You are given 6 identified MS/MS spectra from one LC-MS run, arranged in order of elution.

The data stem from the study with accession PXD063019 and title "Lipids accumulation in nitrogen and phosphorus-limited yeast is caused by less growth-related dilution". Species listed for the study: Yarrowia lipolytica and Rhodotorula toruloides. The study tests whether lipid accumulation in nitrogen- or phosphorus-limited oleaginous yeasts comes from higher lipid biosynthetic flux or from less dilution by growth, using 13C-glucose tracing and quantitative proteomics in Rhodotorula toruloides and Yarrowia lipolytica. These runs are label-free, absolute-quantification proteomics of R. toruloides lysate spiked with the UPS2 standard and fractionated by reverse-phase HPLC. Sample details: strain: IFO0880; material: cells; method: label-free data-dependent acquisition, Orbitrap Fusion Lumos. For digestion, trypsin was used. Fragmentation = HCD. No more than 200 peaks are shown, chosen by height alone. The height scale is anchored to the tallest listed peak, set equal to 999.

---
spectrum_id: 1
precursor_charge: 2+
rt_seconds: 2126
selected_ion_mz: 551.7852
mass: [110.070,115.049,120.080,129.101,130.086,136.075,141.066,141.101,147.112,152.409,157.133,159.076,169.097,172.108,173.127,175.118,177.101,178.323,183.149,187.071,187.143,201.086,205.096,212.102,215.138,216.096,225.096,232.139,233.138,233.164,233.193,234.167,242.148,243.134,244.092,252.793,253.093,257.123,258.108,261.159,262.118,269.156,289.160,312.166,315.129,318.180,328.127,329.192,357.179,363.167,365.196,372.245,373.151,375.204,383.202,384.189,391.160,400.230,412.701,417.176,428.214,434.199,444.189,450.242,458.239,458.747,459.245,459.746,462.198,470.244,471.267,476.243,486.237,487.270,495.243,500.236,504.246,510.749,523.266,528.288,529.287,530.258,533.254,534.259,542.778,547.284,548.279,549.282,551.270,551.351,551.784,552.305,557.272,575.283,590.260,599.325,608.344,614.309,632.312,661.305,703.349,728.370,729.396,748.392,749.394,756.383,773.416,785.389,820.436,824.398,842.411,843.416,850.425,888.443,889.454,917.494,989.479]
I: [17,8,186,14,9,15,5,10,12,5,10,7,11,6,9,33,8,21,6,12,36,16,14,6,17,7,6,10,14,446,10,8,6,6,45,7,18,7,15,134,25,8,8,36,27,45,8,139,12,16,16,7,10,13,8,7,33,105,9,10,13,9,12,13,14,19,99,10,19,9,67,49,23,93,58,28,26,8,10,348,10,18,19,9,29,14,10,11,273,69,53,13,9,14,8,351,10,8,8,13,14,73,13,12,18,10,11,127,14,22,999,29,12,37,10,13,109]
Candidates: {"LFGGEAGAAPGR": "99%"}
Identified fragments: y10 (842.41), a2 (233.16), y7 (599.33), y6 (528.29), immonium F (120.08), y3 (329.19), b2 (261.16), y9 (785.39), y11 (989.48), y4 (400.23), y8 (728.37), y5 (471.27), y11 2+ (495.24), prec 2+ (551.78), b3 (318.18), int GGE (244.09), y3-NH3 (312.17), int FGGE (391.16), y1 (175.12), prec-H2O 2+ (542.78), y10 iso1 (843.42), int GGEA (315.13), b5 (504.25), int FGG (262.12), b5-H2O (486.24), y10-H2O (824.40), int EA (201.09), int GEA (258.11), a6 (547.28), b6 (575.28), int FG (205.10), b4 (375.20), int GE (187.07), int AP (169.10), y2 (232.14), int AP-CO (141.10), y6 iso1 (529.29), y10-H2O 2+ (412.70), b6-H2O (557.27), y4-NH3 (383.20), a2 iso1 (234.17), int GG (115.05), int FG-CO (177.10), y9-H2O 2+ (384.19), int GE-CO (159.08)

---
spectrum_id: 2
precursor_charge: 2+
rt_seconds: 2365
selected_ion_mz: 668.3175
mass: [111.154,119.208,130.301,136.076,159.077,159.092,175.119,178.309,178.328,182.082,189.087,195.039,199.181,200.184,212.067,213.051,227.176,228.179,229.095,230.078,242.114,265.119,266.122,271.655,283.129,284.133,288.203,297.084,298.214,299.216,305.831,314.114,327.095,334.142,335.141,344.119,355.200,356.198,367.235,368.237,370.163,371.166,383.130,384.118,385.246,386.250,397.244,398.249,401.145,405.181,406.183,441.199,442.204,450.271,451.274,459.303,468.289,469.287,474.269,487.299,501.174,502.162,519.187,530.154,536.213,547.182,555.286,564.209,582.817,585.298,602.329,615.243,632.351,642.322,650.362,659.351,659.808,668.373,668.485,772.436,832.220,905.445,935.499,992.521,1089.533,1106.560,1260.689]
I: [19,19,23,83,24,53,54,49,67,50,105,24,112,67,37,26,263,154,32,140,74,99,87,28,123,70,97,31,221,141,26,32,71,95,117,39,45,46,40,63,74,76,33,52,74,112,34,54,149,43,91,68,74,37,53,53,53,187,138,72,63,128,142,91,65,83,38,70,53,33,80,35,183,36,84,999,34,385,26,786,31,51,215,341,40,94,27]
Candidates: {"DNNGYIGQGELR": "99%"}
Identified fragments: y6 (659.35), y7 (772.44), y9 (992.52), y8 (935.50), b4 (401.15), b2 (230.08), y4 (474.27), y2 (288.20), y10 (1106.56), b5-NH3 (547.18), immonium Y (136.08), y5 (602.33), b3-NH3 (327.10), b5 (564.21), a5 (536.21), y1 (175.12), b4-NH3 (384.12), y10-NH3 (1089.53), b3 (344.12), b2-H2O (212.07), y6-NH3 (642.32), prec-NH3 2+ (659.81), b4-H2O (383.13), y5-NH3 (585.30), int NN (229.10), b2-NH3 (213.05)

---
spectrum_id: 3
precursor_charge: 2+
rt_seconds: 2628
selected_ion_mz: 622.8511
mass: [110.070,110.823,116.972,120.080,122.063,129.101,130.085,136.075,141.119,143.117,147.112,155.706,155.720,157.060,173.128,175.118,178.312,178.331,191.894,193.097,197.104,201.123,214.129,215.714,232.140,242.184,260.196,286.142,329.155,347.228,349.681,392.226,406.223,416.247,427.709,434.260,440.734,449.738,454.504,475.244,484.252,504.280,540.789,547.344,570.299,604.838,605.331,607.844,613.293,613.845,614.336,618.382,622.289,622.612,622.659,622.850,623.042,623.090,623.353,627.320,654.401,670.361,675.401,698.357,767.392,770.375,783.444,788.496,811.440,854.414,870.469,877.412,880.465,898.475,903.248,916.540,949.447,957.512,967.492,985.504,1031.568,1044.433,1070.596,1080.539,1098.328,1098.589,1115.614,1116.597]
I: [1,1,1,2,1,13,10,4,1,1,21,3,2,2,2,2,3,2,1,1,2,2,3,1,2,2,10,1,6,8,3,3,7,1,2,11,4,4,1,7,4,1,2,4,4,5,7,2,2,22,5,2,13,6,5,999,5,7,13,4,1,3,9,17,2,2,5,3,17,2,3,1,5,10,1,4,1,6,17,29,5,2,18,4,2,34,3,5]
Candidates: {"GRDQLGALSSLK": "99%"}
Identified fragments: prec 2+ (622.85), b11 (1098.59), b10 (985.50), prec-H2O 2+ (613.85), y1 (147.11), a11 (1070.60), b7 (698.36), b8 (811.44), b10-H2O (967.49), prec 2+ iso1 (623.35), y1-H2O (129.10), y4 (434.26), b9 (898.48), y2 (260.20), y1-NH3 (130.09), y7 (675.40), y3 (347.23), b8 2+ (406.22), b3 (329.16), a10 (957.51), b9-H2O (880.47), y10 (1031.57), a8 (783.44), prec-NH3 2+ (614.34), y9 (916.54), b9-H2O 2+ (440.73), b5 (570.30), b6 (627.32), y5 (547.34), b10-H2O 2+ (484.25), b9 2+ (449.74), b7 2+ (349.68), y8 (788.50), a7 (670.36), b2 (214.13), b2-NH3 (197.10), y2-H2O (242.18), b11-H2O 2+ (540.79), y6 (618.38), int LS (201.12), int LS-CO (173.13), y4-H2O (416.25)

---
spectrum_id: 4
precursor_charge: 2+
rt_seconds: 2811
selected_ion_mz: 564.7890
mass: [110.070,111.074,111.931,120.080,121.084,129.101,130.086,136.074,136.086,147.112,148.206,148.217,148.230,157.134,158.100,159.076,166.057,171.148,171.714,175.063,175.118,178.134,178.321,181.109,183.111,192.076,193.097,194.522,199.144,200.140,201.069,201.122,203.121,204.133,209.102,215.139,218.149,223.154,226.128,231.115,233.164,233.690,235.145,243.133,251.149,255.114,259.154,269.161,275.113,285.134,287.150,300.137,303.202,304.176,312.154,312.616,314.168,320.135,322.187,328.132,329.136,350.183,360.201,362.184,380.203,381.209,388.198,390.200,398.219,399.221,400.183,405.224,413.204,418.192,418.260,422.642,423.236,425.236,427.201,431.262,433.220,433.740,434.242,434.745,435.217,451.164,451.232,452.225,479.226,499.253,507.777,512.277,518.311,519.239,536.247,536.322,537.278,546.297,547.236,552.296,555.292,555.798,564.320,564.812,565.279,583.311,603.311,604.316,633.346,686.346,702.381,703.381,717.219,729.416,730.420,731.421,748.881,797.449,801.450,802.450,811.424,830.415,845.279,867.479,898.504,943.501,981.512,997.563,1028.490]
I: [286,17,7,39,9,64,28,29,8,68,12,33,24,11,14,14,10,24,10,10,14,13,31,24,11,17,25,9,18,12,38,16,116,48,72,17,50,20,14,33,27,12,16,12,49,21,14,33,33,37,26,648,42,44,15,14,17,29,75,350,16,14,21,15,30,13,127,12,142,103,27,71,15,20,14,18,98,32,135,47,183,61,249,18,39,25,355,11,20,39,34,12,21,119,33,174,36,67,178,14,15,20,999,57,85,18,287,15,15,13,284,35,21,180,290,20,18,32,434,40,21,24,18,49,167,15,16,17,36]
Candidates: {"C[Nethylmaleimide]VVVGDGAVGK": "99%"}
Identified fragments: a2 (300.14), y9 (801.45), b2 (328.13), y7 (603.31), y8 (702.38), b3 (427.20), y1 (147.11), y6 (546.30), y1-H2O (129.10), y2 (204.13), y5 (431.26), y3 (303.20), y9 iso1 (802.45), a1 (201.07), y8 iso1 (703.38), y1-NH3 (130.09), b2 iso1 (329.14), y7 iso1 (604.32)

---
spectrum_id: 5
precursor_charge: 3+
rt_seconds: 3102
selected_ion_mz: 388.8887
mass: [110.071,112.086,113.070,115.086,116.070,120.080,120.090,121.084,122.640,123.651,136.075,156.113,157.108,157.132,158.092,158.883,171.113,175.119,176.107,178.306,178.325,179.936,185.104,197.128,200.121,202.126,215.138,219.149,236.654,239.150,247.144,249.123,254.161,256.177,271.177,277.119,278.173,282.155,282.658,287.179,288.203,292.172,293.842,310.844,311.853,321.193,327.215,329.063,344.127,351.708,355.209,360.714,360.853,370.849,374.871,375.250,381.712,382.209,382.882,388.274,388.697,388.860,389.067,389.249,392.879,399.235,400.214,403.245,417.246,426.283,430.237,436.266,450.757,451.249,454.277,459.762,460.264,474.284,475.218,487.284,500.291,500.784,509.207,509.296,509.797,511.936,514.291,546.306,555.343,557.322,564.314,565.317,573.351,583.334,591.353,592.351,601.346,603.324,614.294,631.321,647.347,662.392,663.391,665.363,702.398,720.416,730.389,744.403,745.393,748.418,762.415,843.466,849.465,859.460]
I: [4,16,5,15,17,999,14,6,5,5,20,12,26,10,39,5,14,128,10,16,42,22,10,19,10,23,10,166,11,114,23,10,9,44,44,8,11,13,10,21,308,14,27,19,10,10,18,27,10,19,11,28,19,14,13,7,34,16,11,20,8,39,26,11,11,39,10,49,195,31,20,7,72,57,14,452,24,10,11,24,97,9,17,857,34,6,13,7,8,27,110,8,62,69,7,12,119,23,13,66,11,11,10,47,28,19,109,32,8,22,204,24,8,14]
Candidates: {"FVRPTFELR": "99%"}
Identified fragments: immonium F (120.08), y8 2+ (509.30), y7 2+ (459.76), y2 (288.20), y6 (762.42), y3 (417.25), a2 (219.15), y1 (175.12), b5 (601.35), y4 (564.31), y7-H2O 2+ (450.76), b5-H2O (583.33), a5 (573.35), y7-NH3 2+ (451.25), b3 (403.25), y5 (665.36), int VR (256.18), y2-NH3 (271.18), y3-H2O (399.24), y1-NH3 (158.09), y6 2+ (381.71), y8 2+ iso1 (509.80), y6-H2O (744.40), y1-H2O (157.11), y7 2+ iso1 (460.26), b3 2+ (202.13), b2 (247.14), b6 (748.42), a6 (720.42), immonium R-NH3 (112.09), int VRPT (454.28), b5-H2O 2+ (292.17), int PTFE (475.22), y5-H2O (647.35), int RPT (355.21), prec-H2O 3+ (382.88), y3-H2O 2+ (200.12), int TF (249.12), y8-NH3 2+ (500.78), int RP (254.16), y6-NH3 (745.39), int FE (277.12), y4 iso1 (565.32), a3 (375.25), y4-H2O (546.31), immonium F iso1 (121.08)

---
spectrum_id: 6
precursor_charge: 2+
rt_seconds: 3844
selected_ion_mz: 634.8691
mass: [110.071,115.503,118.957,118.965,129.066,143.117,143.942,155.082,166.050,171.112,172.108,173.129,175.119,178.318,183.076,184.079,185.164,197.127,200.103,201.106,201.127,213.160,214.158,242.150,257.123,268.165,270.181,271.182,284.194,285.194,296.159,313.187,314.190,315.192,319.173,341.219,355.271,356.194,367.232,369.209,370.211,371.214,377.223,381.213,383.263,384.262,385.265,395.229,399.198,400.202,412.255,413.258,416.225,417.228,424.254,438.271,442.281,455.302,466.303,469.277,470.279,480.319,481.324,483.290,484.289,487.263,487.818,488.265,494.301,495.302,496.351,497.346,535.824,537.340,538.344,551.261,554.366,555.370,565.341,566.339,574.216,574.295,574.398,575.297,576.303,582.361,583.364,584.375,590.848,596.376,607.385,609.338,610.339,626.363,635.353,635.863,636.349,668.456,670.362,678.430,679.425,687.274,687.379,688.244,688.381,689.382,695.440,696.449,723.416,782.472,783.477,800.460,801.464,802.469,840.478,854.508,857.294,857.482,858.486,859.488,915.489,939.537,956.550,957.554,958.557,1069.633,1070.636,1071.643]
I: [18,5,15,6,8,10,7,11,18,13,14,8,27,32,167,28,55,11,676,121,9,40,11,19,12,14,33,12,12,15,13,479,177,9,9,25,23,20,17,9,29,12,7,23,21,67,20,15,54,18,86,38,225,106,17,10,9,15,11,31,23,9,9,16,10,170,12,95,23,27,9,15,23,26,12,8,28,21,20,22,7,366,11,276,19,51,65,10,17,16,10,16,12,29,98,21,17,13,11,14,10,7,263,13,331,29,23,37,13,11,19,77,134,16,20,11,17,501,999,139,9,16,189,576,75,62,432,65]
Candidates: {"AQLVGLLSAPGSR": "99%"}
Identified fragments: b2 (200.10), y9 (857.48), b3 (313.19), y6 (574.30), y6 iso1 (575.30), y7 (687.38), y4 (416.23), y10 (956.55), b3 iso1 (314.19), y5 (487.26), b2-NH3 (183.08), b2 iso1 (201.11), y4 iso1 (417.23), y5 iso1 (488.27), b4 (412.26), y8 (800.46), a4 (384.26), y11 (1069.63), int LV-CO (185.16), y4-NH3 (399.20), b6 (582.36), int LV (213.16), b4 iso1 (413.26), int LVG (270.18), b5 (469.28), a6 (554.37), b2-NH3 iso1 (184.08), y1 (175.12), int QLV (341.22), b7 (695.44), a6 iso1 (555.37), int LVGL (383.26), a4 iso1 (385.27), y6 iso2 (576.30), int QL (242.15), y4-NH3 iso1 (400.20), a3 (285.19), b4-NH3 (395.23), a2 (172.11), b3-NH3 (296.16), int GL (171.11), int LVG iso1 (271.18), int GLL (284.19), int PG (155.08), b8 (782.47), int GL-CO (143.12), y3 (319.17), b3 iso2 (315.19)